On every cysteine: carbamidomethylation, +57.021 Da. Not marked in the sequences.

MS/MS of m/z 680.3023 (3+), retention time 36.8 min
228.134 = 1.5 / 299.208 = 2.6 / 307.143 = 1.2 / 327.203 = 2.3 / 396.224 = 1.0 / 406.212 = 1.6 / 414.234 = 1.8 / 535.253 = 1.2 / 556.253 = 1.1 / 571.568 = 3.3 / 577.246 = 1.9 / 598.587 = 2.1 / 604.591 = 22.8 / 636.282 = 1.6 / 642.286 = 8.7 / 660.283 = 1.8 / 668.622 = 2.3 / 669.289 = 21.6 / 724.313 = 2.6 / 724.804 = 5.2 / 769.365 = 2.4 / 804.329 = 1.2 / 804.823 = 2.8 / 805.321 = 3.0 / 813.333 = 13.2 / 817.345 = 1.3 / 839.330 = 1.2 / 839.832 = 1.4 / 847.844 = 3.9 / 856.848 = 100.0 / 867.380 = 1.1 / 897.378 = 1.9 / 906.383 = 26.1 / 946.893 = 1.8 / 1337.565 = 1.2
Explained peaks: 307.143 -> y2 +CK, 406.212 -> y3 +V, 535.253 -> y4 +E, 769.365 -> y6 +PH, 577.246 -> y9 2+ +HCS, 1337.565 -> y11 +PS, 669.289 -> y11 2+, 813.333 -> y13 2+ +CQ, 856.848 -> y14 2+ +S, 906.383 -> y15 2+ +V, 604.591 -> y15 3+, 642.286 -> y16 3+ +L, 228.134 -> b3 +GGL, 327.203 -> b4 +V, 414.234 -> b5 +S, 817.345 -> b15 2+, 946.893 -> b17 2+ +VC, 660.283 -> y11-H2O 2+, 724.313 -> y12-H2O 2+, 724.804 -> y12-NH3 2+, 804.329 -> y13-H2O 2+, 804.823 -> y13-NH3 2+, 847.844 -> y14-H2O 2+, 897.378 -> y15-H2O 2+, 396.224 -> b5-H2O, 556.253 -> b6-H2O, 299.208 -> a4, 805.321 -> y13-NH3 2+ M+1
Match: GGLVSCQPSHCSPHEVCK, 0.99
Precursor error: +1.6 ppm
Intensity explained: 95%
Bonds covered: 11 of 17
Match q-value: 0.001
Species: Mus musculus
Order not shown by the fragments: C6-Q7, P8-S9, H10-S12, P13-H14

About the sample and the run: Origin (species): Mus musculus. Experimental condition: genotype: humanized sickle cell disease (Townes); material: urinary exosomes. The digestion used trypsin. How were the spectra acquired? On LTQ Orbitrap, using CID.